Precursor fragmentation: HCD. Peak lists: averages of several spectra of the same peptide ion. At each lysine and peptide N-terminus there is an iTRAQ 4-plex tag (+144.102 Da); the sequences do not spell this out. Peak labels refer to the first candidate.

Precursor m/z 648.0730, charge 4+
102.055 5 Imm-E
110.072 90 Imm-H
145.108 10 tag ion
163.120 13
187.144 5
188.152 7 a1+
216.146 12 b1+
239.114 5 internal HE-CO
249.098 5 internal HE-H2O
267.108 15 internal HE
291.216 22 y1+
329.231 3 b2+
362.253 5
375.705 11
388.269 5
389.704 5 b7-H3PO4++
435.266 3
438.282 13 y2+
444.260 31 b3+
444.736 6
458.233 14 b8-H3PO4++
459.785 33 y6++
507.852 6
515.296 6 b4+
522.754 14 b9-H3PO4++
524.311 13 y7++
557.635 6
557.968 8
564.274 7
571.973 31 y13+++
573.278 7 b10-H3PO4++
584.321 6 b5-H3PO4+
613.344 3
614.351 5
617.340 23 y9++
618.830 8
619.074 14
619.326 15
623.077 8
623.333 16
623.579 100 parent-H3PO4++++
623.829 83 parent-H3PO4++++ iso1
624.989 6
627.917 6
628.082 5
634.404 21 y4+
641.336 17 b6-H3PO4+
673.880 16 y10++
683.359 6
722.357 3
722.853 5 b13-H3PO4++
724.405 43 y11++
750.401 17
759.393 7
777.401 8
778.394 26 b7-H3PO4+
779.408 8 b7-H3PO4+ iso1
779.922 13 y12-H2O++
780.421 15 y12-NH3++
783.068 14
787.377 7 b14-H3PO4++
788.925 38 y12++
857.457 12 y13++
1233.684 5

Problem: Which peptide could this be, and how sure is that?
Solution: ALDAS(+79.97)GHHETLGEEQRPVFK 99%

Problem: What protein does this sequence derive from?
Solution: KICSTOR complex protein ITFG2 (Itfg2, Q91WI7), residues 100 to 119.

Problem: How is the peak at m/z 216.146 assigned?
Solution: That peak, m/z 216.146, is b1+: the first residue (A), charge 1+.

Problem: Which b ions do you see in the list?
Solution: b1, b2, b3 and b4.